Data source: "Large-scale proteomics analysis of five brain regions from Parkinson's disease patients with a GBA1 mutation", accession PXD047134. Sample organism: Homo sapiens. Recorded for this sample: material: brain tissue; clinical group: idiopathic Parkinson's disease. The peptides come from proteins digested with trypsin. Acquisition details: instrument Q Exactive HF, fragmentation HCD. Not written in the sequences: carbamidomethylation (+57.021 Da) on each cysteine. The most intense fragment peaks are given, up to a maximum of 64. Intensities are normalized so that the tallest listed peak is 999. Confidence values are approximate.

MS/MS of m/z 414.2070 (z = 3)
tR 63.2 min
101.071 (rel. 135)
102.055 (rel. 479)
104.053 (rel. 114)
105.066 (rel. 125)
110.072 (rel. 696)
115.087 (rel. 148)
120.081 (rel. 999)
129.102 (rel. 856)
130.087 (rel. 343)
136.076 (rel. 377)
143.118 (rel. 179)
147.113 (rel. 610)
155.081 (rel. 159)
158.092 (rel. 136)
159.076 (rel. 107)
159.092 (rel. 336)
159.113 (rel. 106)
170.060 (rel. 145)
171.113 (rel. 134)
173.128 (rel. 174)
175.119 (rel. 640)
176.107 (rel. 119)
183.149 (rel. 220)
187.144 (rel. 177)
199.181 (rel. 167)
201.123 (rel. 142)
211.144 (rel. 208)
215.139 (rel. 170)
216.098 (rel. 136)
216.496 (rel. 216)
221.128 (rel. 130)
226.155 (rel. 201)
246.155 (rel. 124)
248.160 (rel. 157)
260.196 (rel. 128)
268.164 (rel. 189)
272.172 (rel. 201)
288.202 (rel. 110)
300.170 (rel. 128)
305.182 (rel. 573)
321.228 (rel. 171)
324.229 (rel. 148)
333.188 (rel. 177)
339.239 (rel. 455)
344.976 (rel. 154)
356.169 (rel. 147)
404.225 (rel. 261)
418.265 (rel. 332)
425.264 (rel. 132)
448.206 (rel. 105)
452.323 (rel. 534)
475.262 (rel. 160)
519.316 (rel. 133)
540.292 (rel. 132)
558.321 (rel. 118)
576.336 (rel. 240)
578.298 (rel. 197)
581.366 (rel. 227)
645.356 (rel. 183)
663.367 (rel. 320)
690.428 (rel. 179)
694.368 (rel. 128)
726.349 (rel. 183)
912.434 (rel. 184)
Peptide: ISQWADDHLR
Confidence: firm, 99%
PTMs: none
Calculated mass: 1239.5996 Da
Precursor mass error: -0.4 ppm
Matched intensity: 20%
Source protein: Protein C3orf33 (C3orf33, Q6P1S2)
Location: 26-35
Taxon: Homo sapiens
Peak annotations: immonium Q (101.071); immonium H (110.072); y1-NH3 (158.092); immonium W (159.092); a2 (173.128); y1 (175.119); b2 (201.123); y2 (288.202); y3 (425.264); y7-NH3²⁺ (448.206); y4 (540.292); y6 (726.349); y7 (912.434)